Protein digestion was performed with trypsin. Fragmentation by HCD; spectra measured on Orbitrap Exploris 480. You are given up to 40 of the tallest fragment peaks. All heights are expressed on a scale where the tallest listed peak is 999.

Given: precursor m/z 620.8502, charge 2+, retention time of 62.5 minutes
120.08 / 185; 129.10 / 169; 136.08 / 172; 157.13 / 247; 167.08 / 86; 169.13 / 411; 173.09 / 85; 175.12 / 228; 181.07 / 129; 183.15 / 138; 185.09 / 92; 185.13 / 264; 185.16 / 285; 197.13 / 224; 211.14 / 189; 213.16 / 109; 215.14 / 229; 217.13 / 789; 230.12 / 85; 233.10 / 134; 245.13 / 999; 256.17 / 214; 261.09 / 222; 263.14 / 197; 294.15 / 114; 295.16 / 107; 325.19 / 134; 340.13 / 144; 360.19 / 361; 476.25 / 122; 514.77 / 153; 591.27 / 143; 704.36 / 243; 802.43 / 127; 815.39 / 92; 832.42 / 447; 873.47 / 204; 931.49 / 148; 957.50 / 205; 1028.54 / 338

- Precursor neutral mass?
  It comes to 1239.686 Da, via (m/z − 1.00728) × 2.

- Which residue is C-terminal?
  It is arginine (R).

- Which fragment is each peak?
  175.12,y1
476.25,y4
591.27,y5
704.36,y6
832.42,y7
931.49,y8
1028.54,y9
514.77,y9^2
213.16,b2
815.39,y7-NH3
185.16,a2
325.19,internal PVQ

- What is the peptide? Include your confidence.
  VLPVQLDVSDR
Confidence: almost certain
Close rivals: none in contention

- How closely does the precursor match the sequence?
  Since the calculated m/z is 620.8484, the error works out to +2.9 ppm.

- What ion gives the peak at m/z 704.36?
  The annotation at m/z 704.36 is y6, which stands for the last 6 residues (LDVSDR), charge 1+.